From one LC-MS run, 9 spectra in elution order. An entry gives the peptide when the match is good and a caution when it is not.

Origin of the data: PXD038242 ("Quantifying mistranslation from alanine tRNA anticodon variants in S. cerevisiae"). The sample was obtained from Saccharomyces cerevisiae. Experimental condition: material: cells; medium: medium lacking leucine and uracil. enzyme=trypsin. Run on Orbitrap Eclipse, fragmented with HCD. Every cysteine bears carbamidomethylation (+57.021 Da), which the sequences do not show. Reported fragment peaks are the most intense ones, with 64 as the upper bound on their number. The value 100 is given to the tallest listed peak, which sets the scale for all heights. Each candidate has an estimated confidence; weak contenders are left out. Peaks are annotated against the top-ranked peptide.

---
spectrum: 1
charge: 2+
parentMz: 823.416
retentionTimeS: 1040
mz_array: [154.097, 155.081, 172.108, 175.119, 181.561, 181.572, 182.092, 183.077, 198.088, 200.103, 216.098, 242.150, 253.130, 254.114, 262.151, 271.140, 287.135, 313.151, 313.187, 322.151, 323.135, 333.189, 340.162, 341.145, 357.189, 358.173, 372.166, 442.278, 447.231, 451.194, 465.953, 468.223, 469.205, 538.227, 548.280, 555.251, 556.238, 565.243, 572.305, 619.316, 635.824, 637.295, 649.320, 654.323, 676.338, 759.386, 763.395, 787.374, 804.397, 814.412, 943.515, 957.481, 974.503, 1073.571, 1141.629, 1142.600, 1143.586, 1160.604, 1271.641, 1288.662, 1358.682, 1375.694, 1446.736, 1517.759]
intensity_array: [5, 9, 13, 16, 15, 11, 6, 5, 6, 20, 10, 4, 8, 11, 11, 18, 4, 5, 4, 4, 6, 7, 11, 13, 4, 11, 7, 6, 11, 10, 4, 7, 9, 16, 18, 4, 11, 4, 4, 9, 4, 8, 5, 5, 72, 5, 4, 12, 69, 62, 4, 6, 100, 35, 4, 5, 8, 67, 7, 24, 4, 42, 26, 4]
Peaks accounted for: {"172.108": "a2", "175.119": "y1", "182.092": "b2-18", "183.077": "b2-17", "198.088": "SQ-18 internal", "200.103": "b2", "216.098": "SQ internal", "253.130": "b3-18", "254.114": "b3-17", "262.151": "y2", "271.140": "b3", "287.135": "ASQ internal", "333.189": "y3", "340.162": "b4-18", "341.145": "b4-17", "358.173": "b4", "447.231": "y4", "468.223": "b5-18", "469.205": "b5-17", "548.280": "y5", "555.251": "b6-18", "556.238": "b6-17", "619.316": "y6", "635.824": "y12-18(2+)", "654.323": "b7-18", "676.338": "y7", "759.386": "y15(2+)", "787.374": "y8-17", "804.397": "y8", "814.412": "precursor-18(2+)", "957.481": "y9-17", "974.503": "y9", "1073.571": "y10", "1142.600": "y11-18", "1143.586": "y11-17", "1160.604": "y11", "1271.641": "y12-17", "1288.662": "y12", "1375.694": "y13", "1446.736": "y14", "1517.759": "y15"}
Sequence: QAASQSVK[+42.0106]QGATNASR
How sure: very high
Alternatives: none

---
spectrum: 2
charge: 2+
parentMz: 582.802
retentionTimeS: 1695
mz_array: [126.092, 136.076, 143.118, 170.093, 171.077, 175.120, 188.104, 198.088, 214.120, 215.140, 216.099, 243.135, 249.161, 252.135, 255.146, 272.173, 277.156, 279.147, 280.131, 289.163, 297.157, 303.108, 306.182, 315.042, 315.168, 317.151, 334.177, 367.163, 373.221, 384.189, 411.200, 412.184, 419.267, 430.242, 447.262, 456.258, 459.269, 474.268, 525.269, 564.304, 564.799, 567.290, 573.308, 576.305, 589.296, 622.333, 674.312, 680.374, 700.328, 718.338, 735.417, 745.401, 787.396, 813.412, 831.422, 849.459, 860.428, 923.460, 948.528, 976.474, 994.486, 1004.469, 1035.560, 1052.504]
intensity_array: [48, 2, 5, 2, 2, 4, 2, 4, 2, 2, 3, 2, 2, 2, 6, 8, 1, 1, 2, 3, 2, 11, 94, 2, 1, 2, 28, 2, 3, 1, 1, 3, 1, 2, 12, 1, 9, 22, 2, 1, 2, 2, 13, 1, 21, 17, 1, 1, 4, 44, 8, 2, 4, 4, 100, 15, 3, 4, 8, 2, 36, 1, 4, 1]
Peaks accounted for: {"126.092": "immonium K(ac)-17", "136.076": "immonium Y", "143.118": "a1", "175.120": "y1", "215.140": "LE-28 internal", "243.135": "LE internal", "249.161": "YL-28 internal", "255.146": "y2-17", "272.173": "y2", "277.156": "YL internal", "306.182": "a2", "317.151": "b2-17", "334.177": "b2", "373.221": "y3", "419.267": "a3", "447.262": "b3", "456.258": "y4-18", "474.268": "y4", "576.305": "b4", "589.296": "y5", "700.328": "y6-18", "718.338": "y6", "813.412": "y7-18", "831.422": "y7", "976.474": "y8-18", "994.486": "y8"}
Sequence: K[+42.0106]YLEDTTPR
How sure: very high
Alternatives: none

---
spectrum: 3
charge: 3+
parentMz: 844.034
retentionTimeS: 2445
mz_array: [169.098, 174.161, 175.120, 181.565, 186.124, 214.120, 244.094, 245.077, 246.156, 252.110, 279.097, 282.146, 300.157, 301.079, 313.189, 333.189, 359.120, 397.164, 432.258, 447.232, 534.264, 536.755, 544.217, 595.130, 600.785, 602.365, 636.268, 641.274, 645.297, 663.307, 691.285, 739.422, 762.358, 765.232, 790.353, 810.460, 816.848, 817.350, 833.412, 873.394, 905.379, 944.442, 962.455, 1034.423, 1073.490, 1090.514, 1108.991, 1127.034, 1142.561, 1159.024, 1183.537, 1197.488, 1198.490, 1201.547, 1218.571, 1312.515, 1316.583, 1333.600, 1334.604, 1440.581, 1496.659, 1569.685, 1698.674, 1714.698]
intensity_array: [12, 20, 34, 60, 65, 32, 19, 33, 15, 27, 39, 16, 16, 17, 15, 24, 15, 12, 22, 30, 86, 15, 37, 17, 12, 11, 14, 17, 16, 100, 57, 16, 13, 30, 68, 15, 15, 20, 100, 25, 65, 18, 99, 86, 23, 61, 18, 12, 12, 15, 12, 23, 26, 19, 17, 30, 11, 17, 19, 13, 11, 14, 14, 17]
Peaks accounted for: {"175.120": "y1", "244.094": "DQ internal", "245.077": "DE internal", "246.156": "y2", "252.110": "b2", "279.097": "YD internal", "282.146": "EK[+42.0106]-18 internal", "300.157": "EK[+42.0106] internal", "333.189": "y3", "397.164": "b3-18", "447.232": "y4", "534.264": "y5", "536.755": "y9-18(2+)", "544.217": "b4", "600.785": "y10-18(2+)", "645.297": "y6-18", "663.307": "y6", "691.285": "b5", "762.358": "a6", "790.353": "b6", "833.412": "y7", "905.379": "b7", "944.442": "y8-18", "962.455": "y8", "1034.423": "b8", "1073.490": "y9-17", "1090.514": "y9", "1197.488": "b9", "1198.490": "b9 iso1", "1201.547": "y10-17", "1218.571": "y10", "1312.515": "b10", "1316.583": "y11-17", "1333.600": "y11", "1334.604": "y11 iso1", "1440.581": "b11", "1496.659": "y12"}
Sequence: HNYEFVDEYDQQEK[+42.0106]ESNSAR
How sure: very high
Alternatives: none

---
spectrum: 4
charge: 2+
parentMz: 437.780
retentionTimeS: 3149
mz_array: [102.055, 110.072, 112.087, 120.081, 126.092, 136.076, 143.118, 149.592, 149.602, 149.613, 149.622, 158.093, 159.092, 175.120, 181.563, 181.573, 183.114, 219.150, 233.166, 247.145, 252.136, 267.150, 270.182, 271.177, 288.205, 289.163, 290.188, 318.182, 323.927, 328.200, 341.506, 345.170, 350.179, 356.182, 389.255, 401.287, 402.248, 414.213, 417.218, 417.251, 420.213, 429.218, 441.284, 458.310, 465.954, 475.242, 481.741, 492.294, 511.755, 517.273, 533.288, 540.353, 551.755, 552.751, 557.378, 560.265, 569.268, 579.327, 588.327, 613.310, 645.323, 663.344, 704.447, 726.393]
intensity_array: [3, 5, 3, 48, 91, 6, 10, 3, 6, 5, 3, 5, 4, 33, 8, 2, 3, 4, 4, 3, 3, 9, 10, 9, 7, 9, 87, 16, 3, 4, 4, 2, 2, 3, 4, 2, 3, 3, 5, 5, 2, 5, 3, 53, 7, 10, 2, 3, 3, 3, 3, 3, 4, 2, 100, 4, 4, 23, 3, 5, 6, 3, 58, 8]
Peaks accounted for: {"112.087": "immonium R-17", "120.081": "immonium F", "126.092": "immonium K(ac)-17", "143.118": "a1", "158.093": "y1-17", "175.120": "y1", "219.150": "FV-28 internal", "247.145": "FV internal", "270.182": "VGI internal", "271.177": "y2-17", "288.205": "y2", "290.188": "a2", "318.182": "b2", "389.255": "a3", "401.287": "y3", "417.251": "b3", "441.284": "y4-17", "458.310": "y4", "540.353": "y5-17", "557.378": "y5", "704.447": "y6"}
Sequence: K[+42.0106]FVGILR
How sure: very high
Alternatives: none

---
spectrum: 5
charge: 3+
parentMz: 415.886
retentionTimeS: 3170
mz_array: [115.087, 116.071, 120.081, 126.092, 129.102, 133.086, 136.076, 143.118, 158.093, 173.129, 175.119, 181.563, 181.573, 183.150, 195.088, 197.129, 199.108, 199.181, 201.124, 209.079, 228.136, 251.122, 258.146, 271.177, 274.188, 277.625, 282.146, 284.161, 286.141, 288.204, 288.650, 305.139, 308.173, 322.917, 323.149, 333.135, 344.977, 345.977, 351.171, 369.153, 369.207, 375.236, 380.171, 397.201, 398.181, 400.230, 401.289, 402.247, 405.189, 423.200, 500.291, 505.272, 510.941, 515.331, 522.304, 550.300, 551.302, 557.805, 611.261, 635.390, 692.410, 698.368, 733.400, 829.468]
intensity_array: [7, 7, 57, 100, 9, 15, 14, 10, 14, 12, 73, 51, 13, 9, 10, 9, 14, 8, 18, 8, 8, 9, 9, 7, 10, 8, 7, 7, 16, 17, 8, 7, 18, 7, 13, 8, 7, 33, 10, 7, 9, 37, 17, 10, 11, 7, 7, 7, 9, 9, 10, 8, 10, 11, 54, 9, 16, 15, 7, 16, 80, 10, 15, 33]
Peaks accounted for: {"120.081": "immonium F", "126.092": "immonium K(ac)-17", "143.118": "immonium K(ac)", "158.093": "y1-17", "173.129": "SI-28 internal", "175.119": "y1", "195.088": "HG internal", "201.124": "SI internal", "258.146": "DK[+42.0106]-28 internal", "271.177": "y2-17", "277.625": "b4(2+)", "286.141": "DK[+42.0106] internal", "288.204": "y2", "308.173": "K[+42.0106]H internal", "375.236": "y3", "423.200": "DK[+42.0106]H internal", "500.291": "y8(2+)", "522.304": "y4", "557.805": "y9(2+)", "611.261": "b5", "635.390": "y5", "692.410": "y6", "829.468": "y7"}
Sequence: MDK[+42.0106]HGLFSIR
How sure: very high
Alternatives: none

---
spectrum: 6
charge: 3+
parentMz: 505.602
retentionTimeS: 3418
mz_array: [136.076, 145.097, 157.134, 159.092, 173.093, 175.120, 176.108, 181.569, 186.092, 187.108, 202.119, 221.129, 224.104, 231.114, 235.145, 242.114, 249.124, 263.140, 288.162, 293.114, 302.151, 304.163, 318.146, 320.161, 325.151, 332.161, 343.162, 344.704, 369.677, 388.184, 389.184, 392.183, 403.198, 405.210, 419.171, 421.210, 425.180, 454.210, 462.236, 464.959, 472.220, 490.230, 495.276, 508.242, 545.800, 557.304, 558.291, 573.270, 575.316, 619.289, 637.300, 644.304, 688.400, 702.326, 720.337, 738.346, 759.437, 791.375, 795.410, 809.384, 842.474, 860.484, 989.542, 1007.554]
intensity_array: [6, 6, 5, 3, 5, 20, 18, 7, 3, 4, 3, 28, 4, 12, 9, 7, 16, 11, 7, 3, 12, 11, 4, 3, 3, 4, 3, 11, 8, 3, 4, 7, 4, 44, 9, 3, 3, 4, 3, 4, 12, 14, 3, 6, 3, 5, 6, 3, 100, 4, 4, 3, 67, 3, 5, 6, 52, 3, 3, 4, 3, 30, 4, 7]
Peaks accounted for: {"145.097": "TA-28 internal", "173.093": "TA internal", "175.120": "y1", "221.129": "a2", "231.114": "b2-18", "249.124": "b2", "288.162": "y4(2+)", "302.151": "b3-18", "304.163": "y2", "320.161": "b3", "344.704": "y5(2+)", "388.184": "y3-17", "389.184": "b4-18", "405.210": "y3", "421.210": "TFTA internal", "490.230": "b5-18", "495.276": "y8-18(2+)", "508.242": "b5", "545.800": "y9-18(2+)", "557.304": "y4-18", "558.291": "y4-17", "575.316": "y4", "637.300": "b6-18", "688.400": "y5", "738.346": "b7-18", "759.437": "y6", "809.384": "b8-18", "842.474": "y7-18", "860.484": "y7", "989.542": "y8-18", "1007.554": "y8"}
Sequence: FTASTFTAIK[+42.0106]TER
How sure: very high
Alternatives: none

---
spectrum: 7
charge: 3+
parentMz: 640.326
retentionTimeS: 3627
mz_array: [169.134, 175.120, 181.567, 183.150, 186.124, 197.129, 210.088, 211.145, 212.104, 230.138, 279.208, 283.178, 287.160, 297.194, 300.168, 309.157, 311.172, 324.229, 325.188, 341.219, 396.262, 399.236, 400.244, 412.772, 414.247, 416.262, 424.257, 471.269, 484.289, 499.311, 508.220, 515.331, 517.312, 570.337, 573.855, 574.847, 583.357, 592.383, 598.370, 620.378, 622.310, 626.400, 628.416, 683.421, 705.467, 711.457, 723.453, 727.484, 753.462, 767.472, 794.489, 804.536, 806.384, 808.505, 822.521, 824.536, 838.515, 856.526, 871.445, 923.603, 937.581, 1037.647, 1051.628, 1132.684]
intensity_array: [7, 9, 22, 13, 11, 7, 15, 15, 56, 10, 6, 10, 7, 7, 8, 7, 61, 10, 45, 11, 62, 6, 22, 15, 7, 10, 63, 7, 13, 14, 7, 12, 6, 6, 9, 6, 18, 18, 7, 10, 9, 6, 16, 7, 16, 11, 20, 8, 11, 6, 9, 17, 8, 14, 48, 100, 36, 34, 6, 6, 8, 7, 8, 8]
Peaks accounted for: {"175.120": "y1", "341.219": "b3", "508.220": "y4", "806.384": "y7"}
Sequence: VAK[+42.0106]ISSDQLENALEM[+15.9949]GR
How sure: moderate
Alternatives: [+42.0106]-VAKISSDQLENALEM[+15.9949]GR - very low

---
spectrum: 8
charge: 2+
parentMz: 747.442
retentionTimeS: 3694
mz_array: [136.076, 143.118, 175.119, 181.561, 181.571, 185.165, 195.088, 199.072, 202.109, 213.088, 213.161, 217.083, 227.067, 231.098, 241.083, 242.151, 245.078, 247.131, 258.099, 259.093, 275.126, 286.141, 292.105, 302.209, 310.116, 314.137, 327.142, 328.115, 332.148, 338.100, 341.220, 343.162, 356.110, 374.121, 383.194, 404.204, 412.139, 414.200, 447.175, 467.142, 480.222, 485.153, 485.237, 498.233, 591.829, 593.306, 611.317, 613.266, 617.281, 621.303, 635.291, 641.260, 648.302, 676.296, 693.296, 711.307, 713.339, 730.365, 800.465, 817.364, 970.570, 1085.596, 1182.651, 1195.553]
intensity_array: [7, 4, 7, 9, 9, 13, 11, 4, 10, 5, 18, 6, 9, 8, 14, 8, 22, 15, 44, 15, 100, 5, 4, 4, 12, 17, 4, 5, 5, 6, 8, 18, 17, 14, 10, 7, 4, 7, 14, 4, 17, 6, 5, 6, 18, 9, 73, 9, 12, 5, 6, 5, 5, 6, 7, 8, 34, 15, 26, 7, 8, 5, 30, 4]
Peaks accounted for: {"143.118": "immonium K(ac)", "175.119": "y1", "185.165": "a2", "213.161": "b2", "591.829": "y10(2+)", "800.465": "y7", "970.570": "y8", "1085.596": "y9", "1182.651": "y10"}
Sequence: VIVPDK[+42.0106]PSLNTLR
How sure: very high
Alternatives: none

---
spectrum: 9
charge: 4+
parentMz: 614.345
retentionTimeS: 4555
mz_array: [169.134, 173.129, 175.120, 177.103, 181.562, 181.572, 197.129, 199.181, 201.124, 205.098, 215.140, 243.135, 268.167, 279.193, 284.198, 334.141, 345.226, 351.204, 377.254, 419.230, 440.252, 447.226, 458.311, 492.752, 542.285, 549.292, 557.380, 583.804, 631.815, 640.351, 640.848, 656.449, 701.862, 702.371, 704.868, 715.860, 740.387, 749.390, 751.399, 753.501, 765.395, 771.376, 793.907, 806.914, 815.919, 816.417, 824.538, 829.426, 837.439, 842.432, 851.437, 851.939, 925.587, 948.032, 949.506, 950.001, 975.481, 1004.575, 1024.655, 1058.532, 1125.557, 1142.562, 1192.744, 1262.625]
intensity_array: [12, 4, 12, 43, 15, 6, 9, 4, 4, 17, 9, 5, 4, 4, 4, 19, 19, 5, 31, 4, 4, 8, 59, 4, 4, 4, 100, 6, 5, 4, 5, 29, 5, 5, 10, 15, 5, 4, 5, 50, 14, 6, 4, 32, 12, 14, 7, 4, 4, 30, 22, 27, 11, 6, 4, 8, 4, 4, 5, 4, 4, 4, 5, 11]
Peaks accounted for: {"169.134": "PV-28 internal", "173.129": "VT-28 internal", "175.120": "y1", "177.103": "a2", "197.129": "PV internal", "201.124": "VT internal", "205.098": "b2", "215.140": "EI-28 internal", "243.135": "EI internal", "268.167": "PAV internal", "279.193": "y4(2+)", "284.198": "LK[+42.0106] internal", "334.141": "b3", "345.226": "y2", "377.254": "y6(2+)", "419.230": "a4", "440.252": "PAVTA internal", "447.226": "b4", "458.311": "y3", "557.380": "y4", "631.815": "b11(2+)", "656.449": "y5", "715.860": "b13(2+)", "753.501": "y6", "765.395": "b14(2+)", "806.914": "b15-18(2+)", "815.919": "b15(2+)", "816.417": "b15(2+) iso1", "824.538": "y7", "842.432": "b16-18(2+)", "851.437": "b16(2+)", "851.939": "b16(2+) iso1", "925.587": "y8", "948.032": "y17(2+)", "949.506": "b18(2+)", "950.001": "b18(2+) iso1", "1004.575": "y18(2+)", "1024.655": "y9", "1125.557": "b10", "1192.744": "y11", "1262.625": "b11"}
Sequence: GFEIIDALHEHPAVTAPVVLK[+42.0106]R
How sure: very high
Alternatives: none